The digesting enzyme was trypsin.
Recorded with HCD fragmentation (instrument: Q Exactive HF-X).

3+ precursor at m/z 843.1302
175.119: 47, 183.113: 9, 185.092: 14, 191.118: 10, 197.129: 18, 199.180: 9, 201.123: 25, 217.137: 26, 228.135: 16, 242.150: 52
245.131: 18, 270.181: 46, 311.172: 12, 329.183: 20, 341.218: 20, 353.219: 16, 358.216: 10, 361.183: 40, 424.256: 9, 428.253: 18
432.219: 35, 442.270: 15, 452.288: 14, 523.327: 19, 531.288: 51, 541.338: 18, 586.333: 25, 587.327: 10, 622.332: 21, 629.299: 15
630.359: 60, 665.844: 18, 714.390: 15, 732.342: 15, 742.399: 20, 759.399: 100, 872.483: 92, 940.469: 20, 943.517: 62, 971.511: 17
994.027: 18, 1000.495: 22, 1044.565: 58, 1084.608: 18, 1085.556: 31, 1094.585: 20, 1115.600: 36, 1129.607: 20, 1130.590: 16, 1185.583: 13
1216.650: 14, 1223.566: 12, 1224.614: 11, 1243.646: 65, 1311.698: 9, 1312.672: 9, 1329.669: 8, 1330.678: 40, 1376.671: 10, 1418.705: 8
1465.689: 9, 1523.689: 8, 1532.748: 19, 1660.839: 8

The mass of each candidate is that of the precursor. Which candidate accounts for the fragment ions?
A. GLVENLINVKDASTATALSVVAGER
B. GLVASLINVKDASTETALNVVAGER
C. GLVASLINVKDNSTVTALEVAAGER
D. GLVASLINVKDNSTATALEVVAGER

D

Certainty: 99%
Ions assigned:
175.119,y1
183.113,SL-H2O internal
201.123,SL internal
228.135,IN internal
270.181,b3
341.218,b4
361.183,y3
428.253,b5
432.219,y4
523.327,b6-H2O
531.288,y5
541.338,b6
630.359,y6
742.399,b15^2
759.399,y7
872.483,y8
943.517,y9
994.027,y19^2
1044.565,y10
1115.600,y11
1129.607,y22^2
1216.650,y12
1532.748,y15
1660.839,y16